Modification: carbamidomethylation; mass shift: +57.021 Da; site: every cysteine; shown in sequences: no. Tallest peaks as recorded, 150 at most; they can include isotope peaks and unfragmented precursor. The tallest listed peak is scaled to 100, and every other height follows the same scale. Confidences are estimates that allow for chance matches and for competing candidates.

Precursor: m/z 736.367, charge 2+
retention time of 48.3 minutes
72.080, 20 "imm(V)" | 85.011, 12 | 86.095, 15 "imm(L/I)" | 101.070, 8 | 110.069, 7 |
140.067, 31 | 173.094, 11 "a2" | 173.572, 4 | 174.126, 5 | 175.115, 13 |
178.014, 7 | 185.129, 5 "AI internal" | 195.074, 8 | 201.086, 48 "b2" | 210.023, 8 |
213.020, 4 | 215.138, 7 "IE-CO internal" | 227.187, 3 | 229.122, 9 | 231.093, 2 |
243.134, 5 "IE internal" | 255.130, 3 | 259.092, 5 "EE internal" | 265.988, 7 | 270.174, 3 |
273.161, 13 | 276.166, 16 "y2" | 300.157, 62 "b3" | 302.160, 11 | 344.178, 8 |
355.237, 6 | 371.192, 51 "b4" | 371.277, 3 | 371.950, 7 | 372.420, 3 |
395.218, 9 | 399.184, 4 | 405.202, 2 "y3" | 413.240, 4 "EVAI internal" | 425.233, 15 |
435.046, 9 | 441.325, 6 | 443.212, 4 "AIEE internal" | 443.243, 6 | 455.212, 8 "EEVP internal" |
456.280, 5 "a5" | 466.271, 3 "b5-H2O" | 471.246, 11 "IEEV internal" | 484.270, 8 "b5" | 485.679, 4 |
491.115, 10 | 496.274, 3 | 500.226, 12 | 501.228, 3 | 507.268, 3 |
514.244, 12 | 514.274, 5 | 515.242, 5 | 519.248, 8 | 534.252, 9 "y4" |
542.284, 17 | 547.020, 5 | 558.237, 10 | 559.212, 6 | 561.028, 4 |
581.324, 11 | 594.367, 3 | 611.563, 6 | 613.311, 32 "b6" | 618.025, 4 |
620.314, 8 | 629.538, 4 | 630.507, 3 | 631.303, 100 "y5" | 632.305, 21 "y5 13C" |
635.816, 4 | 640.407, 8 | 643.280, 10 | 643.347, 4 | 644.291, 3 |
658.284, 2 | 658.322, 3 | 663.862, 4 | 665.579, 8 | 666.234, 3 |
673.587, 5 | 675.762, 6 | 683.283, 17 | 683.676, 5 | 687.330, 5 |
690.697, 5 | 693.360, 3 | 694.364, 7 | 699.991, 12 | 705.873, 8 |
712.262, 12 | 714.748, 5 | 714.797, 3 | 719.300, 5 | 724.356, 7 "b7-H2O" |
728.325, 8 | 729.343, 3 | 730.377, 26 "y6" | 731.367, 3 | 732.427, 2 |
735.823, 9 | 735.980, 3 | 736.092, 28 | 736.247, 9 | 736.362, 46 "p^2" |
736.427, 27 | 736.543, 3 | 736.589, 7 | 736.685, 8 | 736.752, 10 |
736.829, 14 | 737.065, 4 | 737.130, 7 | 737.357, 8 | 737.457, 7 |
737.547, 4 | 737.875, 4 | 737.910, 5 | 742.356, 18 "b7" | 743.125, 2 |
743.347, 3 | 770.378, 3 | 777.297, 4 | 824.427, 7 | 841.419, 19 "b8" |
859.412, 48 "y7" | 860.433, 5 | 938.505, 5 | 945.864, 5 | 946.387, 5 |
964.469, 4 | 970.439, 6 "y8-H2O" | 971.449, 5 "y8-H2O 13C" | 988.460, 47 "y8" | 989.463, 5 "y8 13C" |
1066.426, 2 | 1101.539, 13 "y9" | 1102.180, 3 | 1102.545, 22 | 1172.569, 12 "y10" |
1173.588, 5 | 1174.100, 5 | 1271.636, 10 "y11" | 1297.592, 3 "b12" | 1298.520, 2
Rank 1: AEVAIEEVPEETR
Conf.: 99%
Theoretical neutral mass: 1470.7202 Da | Bond coverage: 11 of 12 | From protein: Glutamyl-tRNA(Gln) amidotransferase subunit E (gatE, I3R8K8) | Protein's organism: Haloferax mediterranei | Neutral mass: 1470.719 Da | Order not shown by the fragments: A1-E2

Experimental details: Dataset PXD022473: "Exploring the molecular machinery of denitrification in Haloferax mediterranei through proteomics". The sample was taken from Haloferax mediterranei ATCC 33500. Sample conditions: strain: R-4 (ATCC 33500); material: membrane fraction (detergent micelles); genotype: wild type; treatment: anaerobic with 50 mM nitrate (denitrifying); time: 6 days anaerobic incubation; medium: 20% salt water with 0.5% yeast extract; extract: Triton X-100 solubilised membrane proteins; method: reversed-phase peptide LC, positive ESI QTOF, Auto MS/MS. Protease for the digest: trypsin. Precursor fragmentation: CID.